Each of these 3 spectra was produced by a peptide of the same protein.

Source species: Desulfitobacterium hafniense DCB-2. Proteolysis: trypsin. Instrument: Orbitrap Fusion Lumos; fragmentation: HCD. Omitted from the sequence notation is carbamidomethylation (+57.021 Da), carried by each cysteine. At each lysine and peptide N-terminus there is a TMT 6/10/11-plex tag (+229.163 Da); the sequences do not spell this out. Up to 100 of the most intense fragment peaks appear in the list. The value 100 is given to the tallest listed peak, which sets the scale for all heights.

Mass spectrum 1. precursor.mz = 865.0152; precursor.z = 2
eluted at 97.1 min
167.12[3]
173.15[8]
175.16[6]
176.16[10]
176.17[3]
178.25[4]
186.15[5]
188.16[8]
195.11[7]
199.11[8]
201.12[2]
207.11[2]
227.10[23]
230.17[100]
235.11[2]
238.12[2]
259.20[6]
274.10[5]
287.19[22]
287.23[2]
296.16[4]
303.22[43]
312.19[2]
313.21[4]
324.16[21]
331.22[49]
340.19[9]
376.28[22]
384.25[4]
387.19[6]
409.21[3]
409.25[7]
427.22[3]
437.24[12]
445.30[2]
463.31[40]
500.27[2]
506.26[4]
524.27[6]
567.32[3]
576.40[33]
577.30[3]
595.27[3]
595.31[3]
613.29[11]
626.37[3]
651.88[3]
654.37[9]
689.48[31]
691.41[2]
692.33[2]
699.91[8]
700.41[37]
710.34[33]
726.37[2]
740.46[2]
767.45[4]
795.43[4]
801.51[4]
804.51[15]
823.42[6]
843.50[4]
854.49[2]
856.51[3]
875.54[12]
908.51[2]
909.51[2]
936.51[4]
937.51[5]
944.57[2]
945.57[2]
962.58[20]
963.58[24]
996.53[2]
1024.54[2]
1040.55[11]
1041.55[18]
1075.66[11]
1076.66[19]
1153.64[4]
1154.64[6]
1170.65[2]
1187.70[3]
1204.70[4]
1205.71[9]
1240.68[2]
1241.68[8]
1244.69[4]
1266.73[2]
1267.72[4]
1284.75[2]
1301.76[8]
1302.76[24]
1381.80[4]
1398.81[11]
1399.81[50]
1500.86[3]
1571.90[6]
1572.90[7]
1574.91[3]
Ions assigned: y1 376.28; y2 463.31; y3 576.40; y4 689.48; y5 804.51; y6 875.54; y7 962.58; y8 1075.66; y9 1204.70; y10 1301.76; y11 1398.81; y11(2+) 699.91; b1 331.22; b4 654.37; b5 767.45; b6 854.49; b8 1040.55; b9 1153.64; b10 1266.73; y2-18 445.30; y7-18 944.57; a1 303.22; a4 626.37; SAD internal 274.10; PPE internal 324.16; PEL internal 340.19; LSAD internal 387.19; PELS internal 427.22; PPEL internal 437.24; PPELS internal 524.27; PPELSA internal 595.31; PELSAD internal 613.29; cleaved tag 230.17; y7-18 isotope 945.57; y7 isotope 963.58
Candidates:
- TPPELSADILSK 0.99

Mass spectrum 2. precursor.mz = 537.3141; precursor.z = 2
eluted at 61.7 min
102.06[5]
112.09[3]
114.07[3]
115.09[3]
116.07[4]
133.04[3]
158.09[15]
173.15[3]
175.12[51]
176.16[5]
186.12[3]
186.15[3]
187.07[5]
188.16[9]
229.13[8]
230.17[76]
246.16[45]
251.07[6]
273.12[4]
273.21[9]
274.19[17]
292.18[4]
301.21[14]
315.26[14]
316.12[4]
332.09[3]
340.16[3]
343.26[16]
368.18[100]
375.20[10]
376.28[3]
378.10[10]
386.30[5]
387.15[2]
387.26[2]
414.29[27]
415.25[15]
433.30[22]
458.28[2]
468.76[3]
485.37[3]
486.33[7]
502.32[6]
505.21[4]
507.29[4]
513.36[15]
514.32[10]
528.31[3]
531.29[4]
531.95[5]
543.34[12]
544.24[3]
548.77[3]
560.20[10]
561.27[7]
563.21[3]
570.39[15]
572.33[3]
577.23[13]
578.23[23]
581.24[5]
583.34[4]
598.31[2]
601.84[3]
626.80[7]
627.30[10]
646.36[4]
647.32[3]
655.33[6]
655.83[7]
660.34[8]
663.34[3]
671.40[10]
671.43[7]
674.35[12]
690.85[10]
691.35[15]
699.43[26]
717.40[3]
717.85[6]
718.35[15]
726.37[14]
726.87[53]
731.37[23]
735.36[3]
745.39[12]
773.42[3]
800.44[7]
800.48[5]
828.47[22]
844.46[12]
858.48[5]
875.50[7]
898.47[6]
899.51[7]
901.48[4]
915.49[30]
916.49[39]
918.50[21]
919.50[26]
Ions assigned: y1 175.12; y2 246.16; y3 375.20; y5 561.27; y6 660.34; y7 731.37; b1 343.26; b2 414.29; b3 513.36; b4 570.39; b5 699.43; b6 828.47; b7 899.51; y1-17 158.09; y2-17 229.13; y5-17 544.24; a1 315.26; a2 386.30; a3 485.37; a5 671.43; a6 800.48; precursor-18(2+) 528.31; GEE internal 316.12; GEEA internal 387.15; E immonium 102.06; R-17 immonium 112.09; cleaved tag 230.17
Candidates:
- IAVGEEAR 0.99

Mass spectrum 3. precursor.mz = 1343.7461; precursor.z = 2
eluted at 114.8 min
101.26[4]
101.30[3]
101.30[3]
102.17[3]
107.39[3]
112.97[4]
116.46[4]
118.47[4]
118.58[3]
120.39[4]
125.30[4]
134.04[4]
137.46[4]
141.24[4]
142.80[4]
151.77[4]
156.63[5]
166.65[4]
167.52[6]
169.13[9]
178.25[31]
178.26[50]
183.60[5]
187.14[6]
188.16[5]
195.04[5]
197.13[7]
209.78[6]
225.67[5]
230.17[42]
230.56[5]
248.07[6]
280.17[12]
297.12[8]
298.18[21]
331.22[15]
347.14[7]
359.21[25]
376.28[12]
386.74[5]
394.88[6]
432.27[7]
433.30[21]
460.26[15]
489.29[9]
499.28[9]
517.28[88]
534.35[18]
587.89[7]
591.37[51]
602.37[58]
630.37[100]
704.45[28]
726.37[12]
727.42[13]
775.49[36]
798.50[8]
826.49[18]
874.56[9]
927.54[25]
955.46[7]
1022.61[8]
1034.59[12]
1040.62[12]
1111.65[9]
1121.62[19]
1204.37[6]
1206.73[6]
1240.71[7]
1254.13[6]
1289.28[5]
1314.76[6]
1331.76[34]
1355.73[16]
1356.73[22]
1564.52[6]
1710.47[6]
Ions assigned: y1 376.28; y2 433.30; y3 534.35; y4 591.37; y5 704.45; y6 775.49; y7 874.56; y8 1034.59; y9 1121.62; y11 1331.76; b1 359.21; b2 460.26; b3 517.28; b4 630.37; b5 727.42; b6 826.49; b7 927.54; b8 1040.62; b9 1111.65; b10 1240.71; b11 1355.73; b3-18 499.28; b8-18 1022.61; a1 331.22; a2 432.27; a3 489.29; a4 602.37; a6 798.50; PV-28 internal 169.13; PV internal 197.13; SC internal 248.07; PVT-18 internal 280.17; PVT internal 298.18; SCV internal 347.14; cleaved tag 230.17; b11 isotope 1356.73
Candidates:
- ETGLPVTLAEDPISCVALGTGK 0.99

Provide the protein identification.
Cell shape-determining protein MreB (mreB, B8FZ06).

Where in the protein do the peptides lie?
IAVGEEAR (42-49), TPPELSADILSK (269-280), ETGLPVTLAEDPISCVALGTGK (301-322).

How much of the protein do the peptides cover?
The covered part amounts to 42 of 328 residues (13%).